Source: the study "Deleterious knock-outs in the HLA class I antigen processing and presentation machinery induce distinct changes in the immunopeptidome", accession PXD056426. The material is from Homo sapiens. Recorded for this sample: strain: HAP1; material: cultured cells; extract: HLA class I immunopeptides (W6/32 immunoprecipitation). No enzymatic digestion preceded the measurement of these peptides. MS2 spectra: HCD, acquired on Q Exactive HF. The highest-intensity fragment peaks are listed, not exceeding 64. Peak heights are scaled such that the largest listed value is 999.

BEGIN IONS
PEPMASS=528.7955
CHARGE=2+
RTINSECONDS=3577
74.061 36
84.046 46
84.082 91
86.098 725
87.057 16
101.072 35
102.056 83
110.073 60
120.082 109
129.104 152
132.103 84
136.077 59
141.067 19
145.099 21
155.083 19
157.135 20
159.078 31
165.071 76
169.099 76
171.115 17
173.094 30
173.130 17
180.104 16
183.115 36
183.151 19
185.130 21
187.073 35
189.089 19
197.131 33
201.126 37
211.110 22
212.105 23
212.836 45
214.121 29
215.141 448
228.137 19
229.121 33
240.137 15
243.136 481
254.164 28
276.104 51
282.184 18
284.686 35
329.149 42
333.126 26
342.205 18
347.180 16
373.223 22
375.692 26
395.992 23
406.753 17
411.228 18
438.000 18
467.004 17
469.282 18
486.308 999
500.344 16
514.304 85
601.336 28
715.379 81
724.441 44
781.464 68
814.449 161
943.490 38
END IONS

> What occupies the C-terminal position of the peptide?
Residue: leucine or isoleucine (L/I).

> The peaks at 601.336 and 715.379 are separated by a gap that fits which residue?
Observed difference: 114.043. Matching residue: asparagine (N). Residue mass: 114.043.

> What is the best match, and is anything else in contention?
LEVNDPRTL (confidence 99%)

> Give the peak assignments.
74.061 → imm. T
84.046 → imm. E-H2O
86.098 → imm. L/I
87.057 → imm. N
102.056 → imm. E
132.103 → y1+
201.126 → internal EV-CO
211.110 → internal EV-H2O
214.121 → internal VN
215.141 → a2+
229.121 → internal EV
243.136 → b2+
254.164 → internal PR
329.149 → internal VND
342.205 → b3+
469.282 → y4-NH3+
486.308 → y4+
601.336 → y5+
715.379 → y6+
814.449 → y7+
943.490 → y8+

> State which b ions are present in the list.
b2 and b3.

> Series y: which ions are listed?
y1, y4, y5, y6, y7 and y8.

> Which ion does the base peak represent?
The ion y4+ accounts for m/z 486.308: the last 4 residues (PRTL), charge 1+.